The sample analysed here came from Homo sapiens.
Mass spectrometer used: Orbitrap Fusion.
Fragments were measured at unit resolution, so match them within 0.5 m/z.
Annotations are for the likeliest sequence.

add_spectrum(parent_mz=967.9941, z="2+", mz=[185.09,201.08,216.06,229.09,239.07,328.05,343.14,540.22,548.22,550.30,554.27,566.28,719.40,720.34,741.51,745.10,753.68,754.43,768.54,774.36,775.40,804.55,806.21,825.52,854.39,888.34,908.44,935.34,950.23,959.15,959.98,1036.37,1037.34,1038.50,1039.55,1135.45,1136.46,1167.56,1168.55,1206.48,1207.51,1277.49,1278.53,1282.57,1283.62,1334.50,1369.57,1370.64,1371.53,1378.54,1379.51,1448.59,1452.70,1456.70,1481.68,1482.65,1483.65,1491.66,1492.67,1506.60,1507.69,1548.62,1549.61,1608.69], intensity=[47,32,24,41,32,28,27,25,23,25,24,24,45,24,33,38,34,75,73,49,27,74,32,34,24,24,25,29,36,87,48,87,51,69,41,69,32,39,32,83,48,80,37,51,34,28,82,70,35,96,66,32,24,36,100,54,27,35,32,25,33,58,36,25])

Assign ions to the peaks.
185.09 is y1 +R[Label:13C(6)15N(4)] | 554.27 is y5 | 754.43 is y7 +SL | 825.52 is y8 +A | 1038.50 is y11 +GGV | 1167.56 is y12 +E | 1282.57 is y13 +D | 1369.57 is y14 +S | 1506.60 is y15 +H | 804.55 is y16^2+ +T | 854.39 is y17^2+ +V | 229.09 is b2 +EV | 328.05 is b3 +V | 566.28 is b5 +TH | 768.54 is b7 +SD | 548.22 is b5-H2O | 201.08 is a2 | 959.15 is prec-H2O^2+ | 1039.55 is y11 isotope | 1168.55 is y12 isotope | 1283.62 is y13 isotope | 1370.64 is y14 isotope

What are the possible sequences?
EVVTHSDEGGVASLGLAQR[Label:13C(6)15N(4)]
Match probability: 99%

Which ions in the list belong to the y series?
y1, y5, y7, y8, y11, y12, y13, y14, y15, y16 and y17.

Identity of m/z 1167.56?
Peak at m/z 1167.56, assigned y12: the last 12 residues (EGGVASLGLAQR), charge 1+.

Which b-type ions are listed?
b2, b3, b5 and b7.